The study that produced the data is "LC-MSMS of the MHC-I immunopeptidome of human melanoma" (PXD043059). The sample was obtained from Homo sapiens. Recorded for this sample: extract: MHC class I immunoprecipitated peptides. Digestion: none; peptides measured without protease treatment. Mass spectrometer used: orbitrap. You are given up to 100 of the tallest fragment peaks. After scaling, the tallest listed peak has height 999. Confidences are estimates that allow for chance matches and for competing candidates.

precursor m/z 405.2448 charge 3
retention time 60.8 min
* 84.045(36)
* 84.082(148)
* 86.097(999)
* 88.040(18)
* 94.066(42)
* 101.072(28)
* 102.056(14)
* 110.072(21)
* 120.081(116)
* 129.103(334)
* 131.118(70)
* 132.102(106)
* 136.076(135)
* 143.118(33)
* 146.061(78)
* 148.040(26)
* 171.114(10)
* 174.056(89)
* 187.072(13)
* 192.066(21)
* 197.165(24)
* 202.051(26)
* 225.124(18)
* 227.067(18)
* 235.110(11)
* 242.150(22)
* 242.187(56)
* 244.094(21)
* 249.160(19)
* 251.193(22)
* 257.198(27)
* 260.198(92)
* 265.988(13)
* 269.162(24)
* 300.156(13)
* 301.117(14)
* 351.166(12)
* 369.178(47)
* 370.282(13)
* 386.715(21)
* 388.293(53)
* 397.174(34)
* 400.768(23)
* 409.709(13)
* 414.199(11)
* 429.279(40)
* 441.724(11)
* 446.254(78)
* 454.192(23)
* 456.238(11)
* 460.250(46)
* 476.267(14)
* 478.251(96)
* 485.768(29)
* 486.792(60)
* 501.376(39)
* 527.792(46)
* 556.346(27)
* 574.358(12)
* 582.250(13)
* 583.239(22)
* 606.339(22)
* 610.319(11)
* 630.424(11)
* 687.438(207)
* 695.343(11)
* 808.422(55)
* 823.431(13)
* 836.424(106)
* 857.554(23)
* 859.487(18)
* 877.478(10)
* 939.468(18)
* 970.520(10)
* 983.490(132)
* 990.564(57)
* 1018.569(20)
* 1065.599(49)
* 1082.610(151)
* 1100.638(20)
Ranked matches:
#1 IQDGLGELKKL, 99%
Molecular formula: C54H96N14O17
Intensity explained: 55%
Cleavages seen: 10 of 10
Protein: Cullin-1 (CUL1, Q13616)
Identified fragments:
| m/z | ion |
|---|---|
| 132.102 | y1 +L |
| 260.198 | y2 +K |
| 388.293 | y3 +K |
| 501.376 | y4 +L |
| 251.193 | y4 2+ |
| 630.424 | y5 +E |
| 687.438 | y6 +G |
| 400.768 | y7 2+ +L |
| 857.554 | y8 +G |
| 429.279 | y8 2+ |
| 486.792 | y9 2+ +D |
| 1100.638 | y10 +Q |
| 242.150 | b2 +IQ |
| 414.199 | b4 +DG |
| 1082.610 | b10 |
| 242.187 | y2-H2O |
| 370.282 | y3-H2O |
| 225.124 | b2-NH3 |
| 397.174 | b4-NH3 |
| 695.343 | b7-H2O |
| 808.422 | b8-H2O |
| 1065.599 | b10-NH3 |
| 143.118 | int(GL-CO) |
| 171.114 | int(GL) |
| 187.072 | int(GE) |
| 244.094 | int(QD) |
| 257.198 | int(KK) |
| 300.156 | int(LGE) |
| 301.117 | int(QDG) |
| 84.045 | Imm-E-H2O |
| 84.082 | Imm-K-NH3 |
| 86.097 | Imm-L/I |
| 88.040 | Imm-D |
| 101.072 | Imm-Q |
| 102.056 | Imm-E |